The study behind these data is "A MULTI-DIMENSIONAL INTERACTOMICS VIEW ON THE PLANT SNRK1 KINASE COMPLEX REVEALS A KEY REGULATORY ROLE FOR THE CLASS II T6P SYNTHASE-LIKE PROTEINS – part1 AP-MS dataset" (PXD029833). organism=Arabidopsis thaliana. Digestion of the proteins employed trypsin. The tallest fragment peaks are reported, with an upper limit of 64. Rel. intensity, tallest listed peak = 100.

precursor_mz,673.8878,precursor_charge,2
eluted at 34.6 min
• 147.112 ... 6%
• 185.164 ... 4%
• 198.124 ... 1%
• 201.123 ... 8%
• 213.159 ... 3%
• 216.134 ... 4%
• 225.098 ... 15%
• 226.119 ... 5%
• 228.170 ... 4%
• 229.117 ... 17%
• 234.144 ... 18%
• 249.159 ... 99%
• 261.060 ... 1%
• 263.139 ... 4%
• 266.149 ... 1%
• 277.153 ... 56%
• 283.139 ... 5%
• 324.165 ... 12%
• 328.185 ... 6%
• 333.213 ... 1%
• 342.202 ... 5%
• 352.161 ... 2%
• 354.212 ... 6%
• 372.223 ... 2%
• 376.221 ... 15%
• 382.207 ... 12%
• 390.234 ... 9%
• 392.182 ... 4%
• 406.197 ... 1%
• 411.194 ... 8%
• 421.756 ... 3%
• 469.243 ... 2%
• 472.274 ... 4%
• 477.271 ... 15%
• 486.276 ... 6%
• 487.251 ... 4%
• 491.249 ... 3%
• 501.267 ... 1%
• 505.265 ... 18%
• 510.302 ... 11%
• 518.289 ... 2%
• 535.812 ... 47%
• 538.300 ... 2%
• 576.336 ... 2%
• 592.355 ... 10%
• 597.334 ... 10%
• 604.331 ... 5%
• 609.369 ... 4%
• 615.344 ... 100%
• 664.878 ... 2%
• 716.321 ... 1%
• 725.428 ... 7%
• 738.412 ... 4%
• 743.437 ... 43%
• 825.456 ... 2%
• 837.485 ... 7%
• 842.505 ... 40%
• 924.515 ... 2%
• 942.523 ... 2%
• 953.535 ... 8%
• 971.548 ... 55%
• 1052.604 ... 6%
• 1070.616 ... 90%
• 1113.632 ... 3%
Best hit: YIVEVKPQGVSK - 99%
Modified residues: none
Chemical formula: C62H103N15O18
Error: +0.4 ppm
Matched intensity: 89%
Cleavages seen: 11 of 11
Protein match: Probable alpha,alpha-trehalose-phosphate synthase [UDP-forming] 7 (TPS7, Q9LMI0)
Location: 741-752
Taxon: Arabidopsis thaliana
Neutral mass: 1345.761 Da
Termini: one end was not made by the enzyme
Peak identities: y1 = 147.112 | y2 = 234.144 | y3 = 333.213 | y4 = 390.234 | y5 = 518.289 | y6 = 615.344 | y7 = 743.437 | y7(2+) = 372.223 | y8 = 842.505 | y8(2+) = 421.756 | y9 = 971.548 | y9(2+) = 486.276 | y10 = 1070.616 | y10(2+) = 535.812 | y11(2+) = 592.355 | b2 = 277.153 | b3 = 376.221 | b4 = 505.265 | b5 = 604.331 | b10 = 1113.632 | y2-H2O = 216.134 | y5-NH3 = 501.267 | y6-H2O = 597.334 | y7-H2O = 725.428 | y9-H2O = 953.535 | y9-H2O(2+) = 477.271 | y10-H2O = 1052.604 | b4-H2O = 487.251 | a2 = 249.159 | a5 = 576.336 | prec-H2O(2+) = 664.878 | int. IV-CO = 185.164 | int. PQ-CO = 198.124 | int. VE-CO = 201.123 | int. IV = 213.159 | int. PQ = 226.119 | int. VK = 228.170 | int. VE = 229.117 | int. PQG = 283.139 | int. VEV = 328.185 | int. IVE = 342.202 | int. KPQ = 354.212 | int. PQGV = 382.207